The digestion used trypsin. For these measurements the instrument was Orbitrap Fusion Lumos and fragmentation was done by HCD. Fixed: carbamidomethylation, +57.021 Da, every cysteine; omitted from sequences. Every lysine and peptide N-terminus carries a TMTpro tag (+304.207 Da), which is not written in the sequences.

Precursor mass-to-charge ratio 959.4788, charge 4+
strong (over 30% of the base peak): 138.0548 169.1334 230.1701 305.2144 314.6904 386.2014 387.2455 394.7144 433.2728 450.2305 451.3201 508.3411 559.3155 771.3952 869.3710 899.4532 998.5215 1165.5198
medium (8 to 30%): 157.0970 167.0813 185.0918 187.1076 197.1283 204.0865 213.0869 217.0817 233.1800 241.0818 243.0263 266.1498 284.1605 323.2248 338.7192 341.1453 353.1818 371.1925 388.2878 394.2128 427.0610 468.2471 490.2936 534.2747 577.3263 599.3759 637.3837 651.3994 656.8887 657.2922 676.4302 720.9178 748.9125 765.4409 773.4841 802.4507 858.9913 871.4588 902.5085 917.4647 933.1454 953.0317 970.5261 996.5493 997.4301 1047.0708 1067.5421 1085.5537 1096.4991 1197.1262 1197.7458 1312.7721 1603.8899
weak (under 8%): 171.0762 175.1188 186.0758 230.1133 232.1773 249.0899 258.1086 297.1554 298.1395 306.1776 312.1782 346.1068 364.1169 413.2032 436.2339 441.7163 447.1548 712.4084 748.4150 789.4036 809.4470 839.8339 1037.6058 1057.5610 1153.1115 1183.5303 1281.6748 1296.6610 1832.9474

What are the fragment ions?
m/z 157.0970: internal SP-CO
m/z 167.0813: internal SP-H2O
m/z 169.1334: internal PV-CO
m/z 185.0918: internal SP
m/z 187.1076: internal VS
m/z 197.1283: internal PV
m/z 213.0869: internal PD
m/z 217.0817: internal SE
m/z 230.1133: internal QE-CO
m/z 249.0899: internal M[Oxidation]T
m/z 258.1086: internal QE
m/z 266.1498: internal VSP-H2O
m/z 284.1605: internal VSP
m/z 305.2144: whole tag
m/z 341.1453: internal PDQ
m/z 346.1068: internal SEM[Oxidation]-H2O
m/z 364.1169: internal SEM[Oxidation]
m/z 371.1925: internal SPVS
m/z 413.2032: internal PVSE
m/z 433.2728: b1
m/z 451.3201: y1
m/z 490.2936: b2
m/z 508.3411: y2
m/z 559.3155: b3-H3PO4
m/z 599.3759: y5²⁺
m/z 637.3837: y3
m/z 656.8887: y6²⁺
m/z 657.2922: b3
m/z 712.4084: y7-NH3²⁺
m/z 720.9178: y7²⁺
m/z 748.4150: y4-NH3
m/z 765.4409: y4
m/z 771.3952: b5-H3PO4
m/z 802.4507: y8²⁺
m/z 858.9913: y9²⁺
m/z 869.3710: b5
m/z 899.4532: b6-H3PO4
m/z 902.5085: y10²⁺
m/z 953.0317: y11²⁺
m/z 996.5493: y12²⁺
m/z 997.4301: b6
m/z 998.5215: b7-H3PO4
m/z 1047.0708: y13²⁺
m/z 1085.5537: b8-H3PO4
m/z 1096.4991: b7
m/z 1165.5198: b8-H2O
m/z 1183.5303: b8
m/z 1197.7458: y5
m/z 1281.6748: b10-H3PO4
m/z 1312.7721: y6
m/z 1603.8899: y8

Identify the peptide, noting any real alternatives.
QGS[Phospho]PDQVSPVSEM[Oxidation]TSTSLYQDKQEGK (confident)

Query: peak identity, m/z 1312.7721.
m/z 1312.7721 is assigned as y6, that is, the last 6 residues (DKQEGK), charge 1+.

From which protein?
Microtubule-associated protein 1B (MAP1B, P46821), residues 1436 to 1461.